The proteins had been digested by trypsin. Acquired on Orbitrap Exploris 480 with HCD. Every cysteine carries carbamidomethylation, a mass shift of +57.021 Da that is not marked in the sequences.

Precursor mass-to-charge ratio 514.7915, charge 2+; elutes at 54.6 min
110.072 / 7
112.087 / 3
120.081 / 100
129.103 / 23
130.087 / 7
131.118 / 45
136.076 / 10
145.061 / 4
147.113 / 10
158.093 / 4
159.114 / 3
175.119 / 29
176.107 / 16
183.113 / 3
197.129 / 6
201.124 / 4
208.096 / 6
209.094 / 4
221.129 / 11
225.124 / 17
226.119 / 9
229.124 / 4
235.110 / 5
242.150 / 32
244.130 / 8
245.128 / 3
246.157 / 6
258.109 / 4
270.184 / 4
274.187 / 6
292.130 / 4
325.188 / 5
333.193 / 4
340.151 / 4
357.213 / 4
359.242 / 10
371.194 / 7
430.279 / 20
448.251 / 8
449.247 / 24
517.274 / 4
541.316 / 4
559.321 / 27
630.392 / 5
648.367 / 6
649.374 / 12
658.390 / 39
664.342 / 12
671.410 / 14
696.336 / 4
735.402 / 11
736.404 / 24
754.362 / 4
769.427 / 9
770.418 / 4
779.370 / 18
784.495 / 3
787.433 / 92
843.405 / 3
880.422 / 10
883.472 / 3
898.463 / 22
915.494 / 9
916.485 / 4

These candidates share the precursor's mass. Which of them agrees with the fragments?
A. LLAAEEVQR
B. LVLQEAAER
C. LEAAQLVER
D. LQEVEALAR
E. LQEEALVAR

D; LQEVEALAR.

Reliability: very strong
Fragment assignments:
112.087 immonium R-NH3
158.093 y1-NH3+
175.119 y1+
225.124 b2-NH3+
242.150 b2+
246.157 y2+
258.109 int. QE
359.242 y3+
371.194 b3+
430.279 y4+
449.247 y8-H2O++
541.316 y5-H2O+
559.321 y5+
658.390 y6+
769.427 y7-H2O+
787.433 y7+
898.463 y8-NH3+
915.494 y8+
Likely also present: SGFSSISVSR (2+, m/z 513.76): b2+ 145.061, b3+ 292.130, y4+ 448.251, y6+ 648.367, y7+ 735.402